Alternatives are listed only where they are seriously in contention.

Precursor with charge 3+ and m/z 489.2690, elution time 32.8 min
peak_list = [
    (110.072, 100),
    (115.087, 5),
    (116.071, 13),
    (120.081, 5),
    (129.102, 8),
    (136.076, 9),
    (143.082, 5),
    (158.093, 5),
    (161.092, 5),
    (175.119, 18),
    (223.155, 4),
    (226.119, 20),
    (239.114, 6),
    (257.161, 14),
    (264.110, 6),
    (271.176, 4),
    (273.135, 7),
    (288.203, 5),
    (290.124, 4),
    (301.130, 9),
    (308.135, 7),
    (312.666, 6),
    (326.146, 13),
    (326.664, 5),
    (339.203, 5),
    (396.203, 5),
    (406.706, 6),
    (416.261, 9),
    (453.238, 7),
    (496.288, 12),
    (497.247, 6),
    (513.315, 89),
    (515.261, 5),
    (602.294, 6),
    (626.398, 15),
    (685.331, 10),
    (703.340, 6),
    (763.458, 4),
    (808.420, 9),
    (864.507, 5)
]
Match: STHYLTHLPQIR, 99%
Modifications: none | Formula: C66H104N20O18 | Calculated mass: 1464.7837 Da | Share of listed intensity explained: 80% | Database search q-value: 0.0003 | Order taken from the database: S1-H3, Y4-L5
Annotation: Imm-H at 110.07, Imm-Y at 136.08, y1-NH3 at 158.09, a2 at 161.09, y1 at 175.12, internal PQ at 226.12, internal TH at 239.11, y4^2 at 257.16, y2-NH3 at 271.18, internal HY-CO at 273.14, y2 at 288.20, internal HY at 301.13, b3-H2O at 308.14, b3 at 326.15, internal LPQ at 339.20, y3 at 416.26, y4-NH3 at 496.29, y4 at 513.32, internal THYL at 515.26, b5 at 602.29, y5 at 626.40, b6-H2O at 685.33, b6 at 703.34, y6 at 763.46, y7 at 864.51

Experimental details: This one is from Rattus rattus. Sample conditions: material: limb bone; extract: acid-insoluble guanidine hydrochloride extract. Digestion was done with trypsin. Measured on Q Exactive HF.